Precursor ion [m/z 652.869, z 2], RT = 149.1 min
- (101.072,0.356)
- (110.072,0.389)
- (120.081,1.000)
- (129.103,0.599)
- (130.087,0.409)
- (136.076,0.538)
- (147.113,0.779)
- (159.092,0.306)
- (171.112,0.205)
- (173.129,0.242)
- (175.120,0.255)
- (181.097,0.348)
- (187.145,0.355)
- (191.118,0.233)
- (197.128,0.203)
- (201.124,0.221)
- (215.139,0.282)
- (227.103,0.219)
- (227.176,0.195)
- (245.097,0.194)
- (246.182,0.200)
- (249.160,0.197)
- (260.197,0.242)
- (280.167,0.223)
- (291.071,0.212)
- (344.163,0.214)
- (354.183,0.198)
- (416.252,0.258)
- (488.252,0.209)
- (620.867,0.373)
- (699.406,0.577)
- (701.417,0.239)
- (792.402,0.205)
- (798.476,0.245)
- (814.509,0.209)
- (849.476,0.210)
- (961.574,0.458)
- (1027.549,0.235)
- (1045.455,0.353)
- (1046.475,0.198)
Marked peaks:
m/z 147.113: y1 +K
m/z 246.182: y2 +V
m/z 701.417: y6
m/z 814.509: y7 +L
m/z 961.574: y8 +F
m/z 245.097: b2 +M(ox)P
m/z 344.163: b3 +V
m/z 129.103: y1-H2O
m/z 130.087: y1-NH3
m/z 181.097: b2-CH4SO
m/z 280.167: b3-CH4SO
m/z 620.867: precursor-CH4SO 2+
m/z 120.081: immonium F
Proposed peptide: M(ox)PVFLNEVLVK (prob. 99%)
Elemental formula: C61H101N13O16S | Calculated monoisotopic mass: 1303.7210 Da | Explained intensity: 42% | Cleavages seen: 6 of 10 | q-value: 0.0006 | Protein: Intersectin 2 (ITSN2, A0A8V0XUR7) | Location: 1595-1605 | Protein's organism: Gallus gallus | Precursor neutral mass: 1303.723 Da

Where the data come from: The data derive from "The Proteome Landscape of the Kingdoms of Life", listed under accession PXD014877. Conditions of this sample: organism: Gallus gallus; fraction: high-pH fraction 7. The digest was prepared with trypsin. These are HCD spectra acquired on Q Exactive.